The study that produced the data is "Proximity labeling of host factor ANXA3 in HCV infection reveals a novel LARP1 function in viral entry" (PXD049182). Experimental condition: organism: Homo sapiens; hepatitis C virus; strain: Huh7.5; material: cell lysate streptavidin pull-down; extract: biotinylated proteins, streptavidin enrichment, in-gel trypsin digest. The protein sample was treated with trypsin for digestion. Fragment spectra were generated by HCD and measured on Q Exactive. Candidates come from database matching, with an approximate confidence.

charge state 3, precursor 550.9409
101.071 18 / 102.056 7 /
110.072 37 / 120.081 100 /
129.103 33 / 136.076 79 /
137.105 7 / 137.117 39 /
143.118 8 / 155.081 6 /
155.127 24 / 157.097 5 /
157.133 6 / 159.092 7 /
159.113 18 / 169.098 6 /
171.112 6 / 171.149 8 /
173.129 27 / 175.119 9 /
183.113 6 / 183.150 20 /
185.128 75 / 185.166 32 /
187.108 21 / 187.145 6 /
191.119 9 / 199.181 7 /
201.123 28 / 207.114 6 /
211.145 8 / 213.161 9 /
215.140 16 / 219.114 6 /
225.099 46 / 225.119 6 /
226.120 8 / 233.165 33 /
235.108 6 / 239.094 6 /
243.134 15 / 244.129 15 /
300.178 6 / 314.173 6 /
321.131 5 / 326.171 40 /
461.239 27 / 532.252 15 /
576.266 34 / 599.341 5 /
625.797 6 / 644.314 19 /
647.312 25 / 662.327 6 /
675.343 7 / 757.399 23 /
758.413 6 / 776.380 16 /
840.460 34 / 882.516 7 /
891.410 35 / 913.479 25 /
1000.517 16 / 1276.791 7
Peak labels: [(185.13, "y_1 +R(+10.01)"), (314.17, "y_2 +E"), (461.24, "y_3 +F"), (576.27, "y_4 +D"), (776.38, "y_6 +TV"), (891.41, "y_7 +D"), (225.10, "b_2 +SH"), (647.31, "b_6"), (532.25, "b_5-H2O"), (326.17, "internal-PLD"), (102.06, "immonium E"), (110.07, "immonium H"), (120.08, "immonium F")]
Suggested sequence: SHPLDPIDTVDFER(+10.01)
Chance of being right: 99%
Alternative assignments: none found
Formula: C66[13C]6H109N15[15N]4O25
Theoretical neutral mass: 1649.7925 Da
Explained intensity: 38%
Protein match: Glutamine--tRNA ligase (QARS1, P47897)
Position in protein: 96-109
Precursor neutral mass: 1649.801 Da